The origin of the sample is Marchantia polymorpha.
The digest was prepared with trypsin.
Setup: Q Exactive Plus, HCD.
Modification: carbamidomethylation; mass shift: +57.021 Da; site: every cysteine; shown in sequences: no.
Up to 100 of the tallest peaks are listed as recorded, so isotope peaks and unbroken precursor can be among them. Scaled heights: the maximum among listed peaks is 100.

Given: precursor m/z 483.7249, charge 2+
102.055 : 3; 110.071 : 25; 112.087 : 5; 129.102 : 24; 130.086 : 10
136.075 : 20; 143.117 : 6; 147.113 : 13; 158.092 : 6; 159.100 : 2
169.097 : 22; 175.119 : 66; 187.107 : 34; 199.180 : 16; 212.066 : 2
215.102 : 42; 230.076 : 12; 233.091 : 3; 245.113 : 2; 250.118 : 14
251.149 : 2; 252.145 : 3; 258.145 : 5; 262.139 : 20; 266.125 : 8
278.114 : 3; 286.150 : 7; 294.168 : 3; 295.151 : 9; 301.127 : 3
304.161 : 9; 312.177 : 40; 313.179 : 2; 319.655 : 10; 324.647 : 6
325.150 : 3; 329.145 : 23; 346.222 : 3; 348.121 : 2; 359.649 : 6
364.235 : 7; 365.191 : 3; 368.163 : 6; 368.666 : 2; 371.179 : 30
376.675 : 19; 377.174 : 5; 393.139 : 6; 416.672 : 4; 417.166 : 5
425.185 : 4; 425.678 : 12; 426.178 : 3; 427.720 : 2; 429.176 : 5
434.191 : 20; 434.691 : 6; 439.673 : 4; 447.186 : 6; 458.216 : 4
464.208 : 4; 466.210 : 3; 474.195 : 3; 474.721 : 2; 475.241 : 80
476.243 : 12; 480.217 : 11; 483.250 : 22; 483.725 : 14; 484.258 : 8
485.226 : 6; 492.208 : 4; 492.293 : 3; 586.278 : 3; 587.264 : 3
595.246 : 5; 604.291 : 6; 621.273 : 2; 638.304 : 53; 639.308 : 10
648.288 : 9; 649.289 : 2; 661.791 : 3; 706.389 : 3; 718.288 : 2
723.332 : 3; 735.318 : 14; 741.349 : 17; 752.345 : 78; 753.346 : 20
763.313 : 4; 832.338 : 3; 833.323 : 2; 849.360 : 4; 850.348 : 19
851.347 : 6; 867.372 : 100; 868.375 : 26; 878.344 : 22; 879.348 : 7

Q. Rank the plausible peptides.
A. VDNYYHR
Reliability: 0.99

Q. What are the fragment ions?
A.
* 110.07 = immonium H
* 112.09 = immonium R-NH3
* 136.08 = immonium Y
* 158.09 = y1-NH3
* 175.12 = y1
* 187.11 = a2
* 215.10 = b2
* 230.08 = internal DN
* 250.12 = internal NY-CO
* 278.11 = internal NY
* 294.17 = y2-H2O
* 295.15 = y2-NH3
* 301.13 = internal YH
* 312.18 = y2
* 313.18 = y2 isotope
* 319.66 = y4^2+
* 329.15 = b3
* 368.16 = y5-NH3^2+
* 368.67 = y5-NH3^2+ isotope
* 376.68 = y5^2+
* 377.17 = y5^2+ isotope
* 393.14 = internal DNY
* 425.19 = y6-H2O^2+
* 425.68 = y6-NH3^2+
* 426.18 = y6-NH3^2+ isotope
* 434.19 = y6^2+
* 434.69 = y6^2+ isotope
* 458.22 = y3-NH3
* 474.20 = b4-H2O
* 474.72 = p-H2O^2+
* 475.24 = y3
* 476.24 = y3 isotope
* 483.73 = p^2+
* 492.21 = b4
* 621.27 = y4-NH3
* 638.30 = y4
* 639.31 = y4 isotope
* 735.32 = y5-NH3
* 752.35 = y5
* 753.35 = y5 isotope
* 849.36 = y6-H2O
* 850.35 = y6-NH3
* 851.35 = y6-NH3 isotope
* 867.37 = y6
* 868.38 = y6 isotope

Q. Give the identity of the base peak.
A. The signal at m/z 867.372 is annotated y6: the last 6 residues (DNYYHR), charge 1+.

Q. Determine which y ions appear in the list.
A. y1, y2, y3, y4, y5 and y6.

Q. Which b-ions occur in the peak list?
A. b2, b3 and b4.

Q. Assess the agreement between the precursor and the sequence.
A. That is an error of -0.3 ppm, since the calculated m/z is 483.7250.